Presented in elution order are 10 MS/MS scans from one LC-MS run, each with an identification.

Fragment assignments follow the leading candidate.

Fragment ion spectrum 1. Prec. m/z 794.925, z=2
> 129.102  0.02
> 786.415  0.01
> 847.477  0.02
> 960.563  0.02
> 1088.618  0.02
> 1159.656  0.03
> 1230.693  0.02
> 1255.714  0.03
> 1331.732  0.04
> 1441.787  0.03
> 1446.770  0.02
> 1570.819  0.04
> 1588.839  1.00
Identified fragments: 847.477: y6; 960.563: y7; 1088.618: y8; 1159.656: y9; 1230.693: y10; 1331.732: y11; 1446.770: y12; 1255.714: b12; 1441.787: b13; 786.415: parent-NH3^2; 1588.839: parent
Interpretation: AADTAAQITKRKWE - 0.99
Formula: C69H113N21O22 | Theoretical neutral mass: 1587.8369 Da

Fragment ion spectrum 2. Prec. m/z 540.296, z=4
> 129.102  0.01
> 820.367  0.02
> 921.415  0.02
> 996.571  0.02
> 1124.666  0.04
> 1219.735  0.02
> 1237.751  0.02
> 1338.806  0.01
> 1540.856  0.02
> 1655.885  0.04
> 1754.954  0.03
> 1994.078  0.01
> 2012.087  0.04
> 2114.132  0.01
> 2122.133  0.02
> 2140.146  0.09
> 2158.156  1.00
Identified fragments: 820.367: y7; 921.415: y8; 996.571: b8; 1124.666: b9; 1237.751: b10; 1338.806: b11; 1540.856: b13; 1655.885: b14; 1754.954: b15; 2012.087: b17; 1219.735: b10-H2O; 1994.078: b17-H2O; 2158.156: parent
Interpretation: RRSVPTWLKLTSDDVKEQ - 0.90
Formula: C94H156N28O30 | Theoretical neutral mass: 2157.1542 Da

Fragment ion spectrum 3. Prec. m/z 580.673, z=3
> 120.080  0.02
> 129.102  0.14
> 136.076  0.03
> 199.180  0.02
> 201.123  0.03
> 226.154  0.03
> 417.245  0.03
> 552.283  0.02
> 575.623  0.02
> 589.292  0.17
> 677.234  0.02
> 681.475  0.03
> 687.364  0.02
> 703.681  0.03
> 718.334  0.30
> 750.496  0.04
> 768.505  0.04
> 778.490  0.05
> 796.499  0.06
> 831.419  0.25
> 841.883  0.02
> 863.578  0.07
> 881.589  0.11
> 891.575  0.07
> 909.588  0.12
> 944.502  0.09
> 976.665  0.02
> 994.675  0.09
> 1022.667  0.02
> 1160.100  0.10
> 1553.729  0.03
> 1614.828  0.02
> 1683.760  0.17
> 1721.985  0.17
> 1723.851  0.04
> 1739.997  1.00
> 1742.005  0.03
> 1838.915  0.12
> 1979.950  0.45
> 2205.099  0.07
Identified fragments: 417.245: y3; 589.292: y5; 718.334: y6; 831.419: y7; 944.502: y8; 796.499: b7; 909.588: b8; 1022.667: b9; 778.490: b7-H2O; 891.575: b8-H2O; 201.123: a2; 768.505: a7; 881.589: a8; 994.675: a9; 1739.997: parent
Interpretation: EVARKLVIIEGDLER - 0.90
Formula: C76H134N22O24 | Theoretical neutral mass: 1738.9941 Da

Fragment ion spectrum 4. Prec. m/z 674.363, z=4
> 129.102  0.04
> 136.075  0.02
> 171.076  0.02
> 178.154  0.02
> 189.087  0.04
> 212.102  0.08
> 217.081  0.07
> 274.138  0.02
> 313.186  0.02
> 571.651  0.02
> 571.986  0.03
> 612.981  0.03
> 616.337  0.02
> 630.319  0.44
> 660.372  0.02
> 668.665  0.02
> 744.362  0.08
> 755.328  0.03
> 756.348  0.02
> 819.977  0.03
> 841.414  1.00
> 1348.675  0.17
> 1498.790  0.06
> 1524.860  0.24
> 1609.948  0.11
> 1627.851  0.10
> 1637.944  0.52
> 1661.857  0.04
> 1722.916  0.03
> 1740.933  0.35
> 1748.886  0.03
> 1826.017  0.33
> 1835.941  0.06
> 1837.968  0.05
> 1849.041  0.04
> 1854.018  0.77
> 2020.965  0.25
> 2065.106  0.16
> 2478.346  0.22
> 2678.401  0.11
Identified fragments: 630.319: y5; 744.362: y6; 841.414: y7; 2478.346: y22; 217.081: b2; 1627.851: b15; 1740.933: b16; 1854.018: b17; 2065.106: b19; 1722.916: b16-H2O; 189.087: a2; 1826.017: a17; 212.102: int(PN); 313.186: int(PSK)
Interpretation: TDPSKLDSGKELKIDIIPNPQERT - 0.90
Formula: C116H196N32O41 | Theoretical neutral mass: 2693.4236 Da

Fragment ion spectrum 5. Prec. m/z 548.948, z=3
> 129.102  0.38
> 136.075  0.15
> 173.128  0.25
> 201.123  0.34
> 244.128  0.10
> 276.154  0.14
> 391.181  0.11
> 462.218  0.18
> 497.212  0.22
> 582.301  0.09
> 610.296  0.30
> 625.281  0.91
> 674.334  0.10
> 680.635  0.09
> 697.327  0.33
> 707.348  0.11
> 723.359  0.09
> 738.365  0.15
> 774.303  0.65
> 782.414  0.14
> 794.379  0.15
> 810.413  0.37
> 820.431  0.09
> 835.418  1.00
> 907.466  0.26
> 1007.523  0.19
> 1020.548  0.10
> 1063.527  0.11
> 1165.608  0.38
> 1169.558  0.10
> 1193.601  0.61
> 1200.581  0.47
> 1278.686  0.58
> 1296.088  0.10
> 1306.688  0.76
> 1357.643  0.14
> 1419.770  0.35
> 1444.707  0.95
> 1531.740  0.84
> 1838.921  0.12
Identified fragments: 276.154: y2; 391.181: y3; 462.218: y4; 625.281: y5; 738.365: y6; 835.418: y7; 1063.527: y9; 1200.581: y10; 674.334: y11^2; 1444.707: y12; 1531.740: y13; 201.123: b2; 582.301: b5; 697.327: b6; 810.413: b7; 907.466: b8; 1020.548: b9; 1165.608: b10-H2O; 173.128: a2; 782.414: a7; 244.128: int(DK); 497.212: int(PFHD); 610.296: int(PFHDI); 707.348: int(PFHDIP); 136.075: imm Y
Interpretation: ISPFHDIPIYADKE - 0.99
Formula: C77H113N17O23 | Theoretical neutral mass: 1643.8195 Da

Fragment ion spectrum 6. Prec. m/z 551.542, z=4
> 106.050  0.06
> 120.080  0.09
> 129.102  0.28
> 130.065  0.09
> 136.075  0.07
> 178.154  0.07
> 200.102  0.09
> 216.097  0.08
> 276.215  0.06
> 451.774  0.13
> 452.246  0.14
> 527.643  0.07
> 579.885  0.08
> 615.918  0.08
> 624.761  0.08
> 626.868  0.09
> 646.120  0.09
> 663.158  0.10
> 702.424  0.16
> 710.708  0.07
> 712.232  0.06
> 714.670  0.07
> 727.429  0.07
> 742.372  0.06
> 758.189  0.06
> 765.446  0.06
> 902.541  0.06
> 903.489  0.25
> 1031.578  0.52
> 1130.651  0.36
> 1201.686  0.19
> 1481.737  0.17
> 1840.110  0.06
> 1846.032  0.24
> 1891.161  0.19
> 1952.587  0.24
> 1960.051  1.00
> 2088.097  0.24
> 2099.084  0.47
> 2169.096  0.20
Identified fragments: 702.424: y6; 902.541: y8; 451.774: y8^2; 1031.578: y9; 1130.651: y10; 1201.686: y11; 1960.051: y17; 216.097: a2
Interpretation: NEDLRSWTAVETVAQISKR - 0.90
Formula: C94H155N29O32 | Theoretical neutral mass: 2202.1393 Da

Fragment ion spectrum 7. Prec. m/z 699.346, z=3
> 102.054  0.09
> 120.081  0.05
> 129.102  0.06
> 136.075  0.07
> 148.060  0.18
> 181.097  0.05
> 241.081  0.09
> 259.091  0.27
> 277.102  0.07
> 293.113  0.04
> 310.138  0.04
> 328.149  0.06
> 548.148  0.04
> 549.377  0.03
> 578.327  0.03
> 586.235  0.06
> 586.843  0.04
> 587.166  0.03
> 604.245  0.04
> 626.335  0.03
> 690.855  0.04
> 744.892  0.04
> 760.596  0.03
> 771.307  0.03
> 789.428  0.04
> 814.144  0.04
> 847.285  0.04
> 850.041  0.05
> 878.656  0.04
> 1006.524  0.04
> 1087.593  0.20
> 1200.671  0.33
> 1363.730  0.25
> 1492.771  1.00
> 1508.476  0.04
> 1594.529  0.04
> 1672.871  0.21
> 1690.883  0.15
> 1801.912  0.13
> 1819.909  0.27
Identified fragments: 148.060: y1; 277.102: y2; 604.245: y5; 789.428: b6; 1087.593: b9; 1200.671: b10; 1363.730: b11; 1492.771: b12; 1690.883: b14; 1819.909: b15; 259.091: y2-H2O; 586.235: y5-H2O; 1672.871: b14-H2O; 1801.912: b15-H2O; 293.113: int(YE); 310.138: int(EPT-H2O); 328.149: int(EPT); 102.054: imm E; 120.081: imm F; 136.075: imm Y
Interpretation: DKRFEIINAIYEPTEEE - 0.99
Formula: C93H142N22O33 | Theoretical neutral mass: 2095.0110 Da

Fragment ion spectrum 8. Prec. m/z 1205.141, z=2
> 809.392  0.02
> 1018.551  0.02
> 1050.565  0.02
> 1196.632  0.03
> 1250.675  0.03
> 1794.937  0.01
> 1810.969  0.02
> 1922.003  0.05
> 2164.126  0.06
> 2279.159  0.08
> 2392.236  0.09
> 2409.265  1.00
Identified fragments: 809.392: b7; 1050.565: b9; 1250.675: b11; 1922.003: b17; 2164.126: b19; 1810.969: y16-H2O; 1196.632: parent-NH3^2; 2409.265: parent
Interpretation: (pyro)-QQQGRLDKLTVTSQNLQLENL - 0.90
Formula: C102H173N31O36 | Theoretical neutral mass: 2408.2660 Da

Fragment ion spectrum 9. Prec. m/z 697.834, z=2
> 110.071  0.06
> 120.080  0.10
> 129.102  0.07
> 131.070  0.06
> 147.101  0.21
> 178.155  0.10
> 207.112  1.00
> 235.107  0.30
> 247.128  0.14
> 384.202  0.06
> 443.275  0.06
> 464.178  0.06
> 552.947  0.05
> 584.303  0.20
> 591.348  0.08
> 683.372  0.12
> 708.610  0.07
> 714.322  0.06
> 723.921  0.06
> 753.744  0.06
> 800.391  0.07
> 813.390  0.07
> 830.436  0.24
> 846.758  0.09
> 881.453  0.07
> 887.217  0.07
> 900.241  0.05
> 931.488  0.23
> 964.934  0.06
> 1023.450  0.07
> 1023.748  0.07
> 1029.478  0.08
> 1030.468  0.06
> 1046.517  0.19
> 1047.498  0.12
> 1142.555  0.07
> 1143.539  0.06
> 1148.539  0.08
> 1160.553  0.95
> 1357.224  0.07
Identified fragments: 247.128: y2; 584.303: y5; 683.372: y6; 830.436: y7; 931.488: y8; 1046.517: y9; 1160.553: y10; 235.107: b2; 464.178: b4; 1047.498: b9; 1148.539: b10; 1142.555: y10-H2O; 1143.539: y10-NH3; 1029.478: b9-H2O; 1030.468: b9-NH3; 207.112: a2; 384.202: int(FVH); 110.071: imm H; 120.080: imm F
Interpretation: SFNDTFVHVTDL - 0.99
Formula: C63H91N15O21 | Theoretical neutral mass: 1393.6514 Da

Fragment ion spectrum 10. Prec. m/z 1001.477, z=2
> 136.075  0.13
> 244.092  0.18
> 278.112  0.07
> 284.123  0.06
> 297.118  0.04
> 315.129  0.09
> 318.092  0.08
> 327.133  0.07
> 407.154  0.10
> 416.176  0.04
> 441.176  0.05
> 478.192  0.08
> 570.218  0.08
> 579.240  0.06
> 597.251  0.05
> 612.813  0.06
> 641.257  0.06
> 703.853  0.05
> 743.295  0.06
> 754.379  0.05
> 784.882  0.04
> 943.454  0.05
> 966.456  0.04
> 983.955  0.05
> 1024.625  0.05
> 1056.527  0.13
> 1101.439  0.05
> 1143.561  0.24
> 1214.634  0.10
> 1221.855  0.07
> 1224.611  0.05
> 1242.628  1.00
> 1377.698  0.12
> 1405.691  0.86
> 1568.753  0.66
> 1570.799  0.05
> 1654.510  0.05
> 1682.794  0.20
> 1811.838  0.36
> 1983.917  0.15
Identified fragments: 597.251: y5; 318.092: b3; 1056.527: b9; 1143.561: b10; 1242.628: b11; 1405.691: b12; 1568.753: b13; 784.882: b13^2; 1682.794: b14; 1811.838: b15; 416.176: y4-H2O; 579.240: y5-H2O; 1224.611: b11-H2O; 612.813: b11-H2O^2; 1214.634: a11; 1377.698: a12; 244.092: int(NE); 278.112: int(YN); 297.118: int(NEA-H2O); 315.129: int(NEA); 327.133: int(YY); 407.154: int(YNE); 441.176: int(YYN); 478.192: int(YNEA); 570.218: int(YYNE); 136.075: imm Y
Interpretation: DSDLQLDRISVYYNEAT - 0.99
Formula: C86H132N22O33 | Theoretical neutral mass: 2000.9327 Da

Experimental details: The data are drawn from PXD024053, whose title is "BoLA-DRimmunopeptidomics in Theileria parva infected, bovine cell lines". The biological source of the sample is Bos taurus. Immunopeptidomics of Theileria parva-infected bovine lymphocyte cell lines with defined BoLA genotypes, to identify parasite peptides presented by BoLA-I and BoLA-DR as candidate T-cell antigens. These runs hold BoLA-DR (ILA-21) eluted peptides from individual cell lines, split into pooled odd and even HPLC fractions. The experiment did not involve protease digestion of the sample.